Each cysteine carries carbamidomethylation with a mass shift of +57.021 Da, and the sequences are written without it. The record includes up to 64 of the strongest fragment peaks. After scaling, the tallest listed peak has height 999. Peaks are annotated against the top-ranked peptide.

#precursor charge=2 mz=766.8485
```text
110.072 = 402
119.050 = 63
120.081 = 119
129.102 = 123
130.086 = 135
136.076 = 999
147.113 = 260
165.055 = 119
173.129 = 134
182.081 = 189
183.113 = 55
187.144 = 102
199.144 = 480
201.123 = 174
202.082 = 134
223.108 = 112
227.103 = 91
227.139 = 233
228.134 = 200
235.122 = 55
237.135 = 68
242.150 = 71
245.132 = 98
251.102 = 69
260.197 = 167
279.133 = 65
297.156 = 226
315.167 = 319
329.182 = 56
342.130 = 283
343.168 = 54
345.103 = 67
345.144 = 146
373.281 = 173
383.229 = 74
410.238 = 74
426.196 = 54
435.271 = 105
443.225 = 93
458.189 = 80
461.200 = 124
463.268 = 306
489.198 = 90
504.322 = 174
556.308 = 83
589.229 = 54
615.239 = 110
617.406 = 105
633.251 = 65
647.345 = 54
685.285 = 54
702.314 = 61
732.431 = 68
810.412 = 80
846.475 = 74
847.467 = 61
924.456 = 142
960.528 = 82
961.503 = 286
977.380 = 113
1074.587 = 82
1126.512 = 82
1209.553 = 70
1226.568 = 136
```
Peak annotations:
m/z 182.081: y1
m/z 345.144: y2
m/z 489.198: y4
m/z 977.380: y8
m/z 228.134: b2
m/z 315.167: b3
m/z 556.308: b5
m/z 297.156: b3-18
m/z 410.238: b4-18
m/z 329.182: internal SLQ
m/z 342.130: internal PED
m/z 443.225: internal NSLQ
m/z 633.251: internal PEDFGS
m/z 120.081: imm(F)
m/z 136.076: imm(Y)
Peptide candidates:
#1 INSLQPEDFGSYY: secure, 99%
Mods: none | Mass error: -0.4 ppm | Explained intensity: 34% | Bond coverage: 6 of 12 | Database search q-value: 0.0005 | Measured neutral mass: 1531.682 Da | Cleavage: one end was not made by the enzyme | Order not shown by the fragments: I1-N2, L4-Q5, P6-F9, G10-S11

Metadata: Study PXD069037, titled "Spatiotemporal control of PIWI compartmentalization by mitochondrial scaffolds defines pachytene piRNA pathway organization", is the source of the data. The sample is from Mus musculus. Sample conditions: material: testis; genotype: wild type; time: adult; extract: immunoprecipitate. The peptides come from proteins digested with trypsin. Data were collected on Q Exactive. Fragment m/z values are singly charged equivalents where a charge could be assigned, and as recorded otherwise.